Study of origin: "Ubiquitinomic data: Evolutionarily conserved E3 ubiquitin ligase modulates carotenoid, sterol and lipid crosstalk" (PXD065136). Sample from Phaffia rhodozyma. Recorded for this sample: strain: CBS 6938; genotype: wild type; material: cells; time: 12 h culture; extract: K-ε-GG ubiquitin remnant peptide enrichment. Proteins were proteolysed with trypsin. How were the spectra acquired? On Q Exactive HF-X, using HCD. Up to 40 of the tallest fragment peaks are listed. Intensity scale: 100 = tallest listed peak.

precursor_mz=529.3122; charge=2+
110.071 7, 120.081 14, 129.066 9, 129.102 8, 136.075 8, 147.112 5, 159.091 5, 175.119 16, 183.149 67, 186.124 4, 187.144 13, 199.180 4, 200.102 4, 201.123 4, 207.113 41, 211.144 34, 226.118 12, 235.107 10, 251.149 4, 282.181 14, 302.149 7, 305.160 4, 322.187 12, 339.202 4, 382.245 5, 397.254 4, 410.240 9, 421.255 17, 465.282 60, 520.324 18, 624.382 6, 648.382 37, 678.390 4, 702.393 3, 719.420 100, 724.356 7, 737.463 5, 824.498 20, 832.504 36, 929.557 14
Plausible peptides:
1. GAPLAQVVFR (0.99)
Mods: none
Cleavages seen: 8 of 9
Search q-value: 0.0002
Neutral mass: 1056.610 Da
Order not shown by the fragments: G1-A2
Peaks accounted for:
y1+: 175.119
y2+: 322.187
y3+: 421.255
y4+: 520.324
y5+: 648.382
y6+: 719.420
y7+: 832.504
y8+: 929.557
y8++: 465.282
b2+: 129.066
b3+: 226.118
b4+: 339.202
b5+: 410.240
y2-NH3+: 305.160
y6-NH3+: 702.393
a5+: 382.245
internal PL-CO: 183.149
internal AQ: 200.102
internal PL: 211.144
internal APL: 282.181
F immonium: 120.081
Probably mixed in: SFSLNLHLK (2+), giving y1+ 147.112, b2+ 235.107, y3+ 397.254, y5+ 624.382, y6+ 737.463, y7+ 824.498